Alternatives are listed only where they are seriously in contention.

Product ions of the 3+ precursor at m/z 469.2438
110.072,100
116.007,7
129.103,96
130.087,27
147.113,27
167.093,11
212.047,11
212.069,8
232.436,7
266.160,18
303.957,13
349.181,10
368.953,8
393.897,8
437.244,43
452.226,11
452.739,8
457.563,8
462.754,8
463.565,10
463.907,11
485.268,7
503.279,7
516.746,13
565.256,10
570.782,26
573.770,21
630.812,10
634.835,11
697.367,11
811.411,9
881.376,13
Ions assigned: {"110.072": "Imm-H", "129.103": "y1-H2O", "130.087": "y1-NH3", "147.113": "y1", "266.160": "b2", "349.181": "y5²⁺", "452.226": "b7²⁺", "462.754": "y7²⁺", "463.565": "p-NH3³⁺", "485.268": "y4-H2O", "503.279": "y4", "516.746": "b8²⁺", "565.256": "b9-NH3²⁺", "570.782": "y9²⁺", "573.770": "b9²⁺", "634.835": "y10²⁺", "697.367": "y5", "811.411": "y6"}
Putative peptide: HKTDLNH[Carbamidomethyl]ENLK [90%]
Molecular formula: C59H96N20O20
Calculated mass: 1404.7110 Da
Bond coverage: 9 of 10
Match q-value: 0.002
Measured neutral mass: 1404.710 Da
Order not fixed by the main ion series: T3-D4

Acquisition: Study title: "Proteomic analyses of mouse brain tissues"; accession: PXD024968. The sample was obtained from Mus musculus. The digest was prepared with trypsin. Spectra were acquired by HCD fragmentation; the instrument was Q Exactive HF.